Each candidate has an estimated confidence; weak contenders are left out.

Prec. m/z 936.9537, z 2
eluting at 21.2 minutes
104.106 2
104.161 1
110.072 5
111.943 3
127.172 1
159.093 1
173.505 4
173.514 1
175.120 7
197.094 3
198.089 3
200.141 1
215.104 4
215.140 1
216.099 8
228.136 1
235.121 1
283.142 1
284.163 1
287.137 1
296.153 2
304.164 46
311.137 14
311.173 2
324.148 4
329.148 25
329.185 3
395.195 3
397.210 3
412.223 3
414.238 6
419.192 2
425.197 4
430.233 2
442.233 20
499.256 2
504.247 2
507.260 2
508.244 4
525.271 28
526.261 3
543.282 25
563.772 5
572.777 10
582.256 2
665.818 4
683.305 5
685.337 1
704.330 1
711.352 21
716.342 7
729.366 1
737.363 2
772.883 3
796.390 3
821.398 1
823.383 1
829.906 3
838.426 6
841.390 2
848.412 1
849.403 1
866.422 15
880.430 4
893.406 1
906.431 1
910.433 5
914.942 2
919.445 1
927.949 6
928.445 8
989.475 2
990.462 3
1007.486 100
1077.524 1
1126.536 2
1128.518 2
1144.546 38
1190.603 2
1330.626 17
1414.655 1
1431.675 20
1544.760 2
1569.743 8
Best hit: [+42.0106]-ATNITWHPNLTYDER
Confidence: 99%
PTMs: acetylation on the N-terminus
Matched intensity: 92%
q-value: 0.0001
Protein match: Adenylyl-sulfate kinase (MET14, Q02196)
Position in protein: 2-16
What each peak is: y1 175.120; y2 304.164; y3 419.192; y4 582.256; y5 683.305; y6 796.390; y7 910.433; y8 1007.486; y8(2+) 504.247; y9 1144.546; y9(2+) 572.777; y10 1330.626; y10(2+) 665.818; y11 1431.675; y11(2+) 716.342; y12 1544.760; y12(2+) 772.883; y13(2+) 829.906; y14(2+) 880.430; b2 215.104; b3 329.148; b4 442.233; b5 543.282; b6 729.366; b7 866.422; b9 1077.524; b10 1190.603; b13 1569.743; y2-NH3 287.137; y7-NH3 893.406; y8-H2O 989.475; y8-NH3 990.462; y9-H2O 1126.536; y9-H2O(2+) 563.772; y11-NH3 1414.655; y13-NH3(2+) 821.398; b2-H2O 197.094; b3-H2O 311.137; b5-H2O 525.271; b6-H2O 711.352; b7-H2O 848.412; b7-NH3 849.403; b7-NH3(2+) 425.197; b14-NH3(2+) 841.390; a4 414.238; a7 838.426; prec-H2O(2+) 927.949; prec-NH3(2+) 928.445; internal TN-H2O 198.089; internal NI-CO 200.141; internal IT 215.140; internal TN 216.099; internal NI 228.136; internal HP 235.121; internal WH-CO 296.153; internal TNI-H2O 311.173; internal WH 324.148; internal TNI 329.185; internal TNIT 430.233; internal PNLTYD 704.330; immonium H 110.072; immonium W 159.093

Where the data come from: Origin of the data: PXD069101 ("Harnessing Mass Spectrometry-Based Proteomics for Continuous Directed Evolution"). The sample was sourced from Saccharomyces cerevisiae. Yeast OrthoRep populations carrying the Arabidopsis methionine synthases AtMS1 or AtMS2 were continuously evolved under rising selenomethionine in methionine-free medium. Label-free untargeted proteomics compared evolved with unevolved (starter) populations of each enzyme to assess target enzyme abundance and host methionine metabolic adaptation. Recorded for this sample: method: nano C18 LC, Orbitrap Fusion DDA, label-free. The protease here was trypsin. The technique used to fragment the peptides was HCD.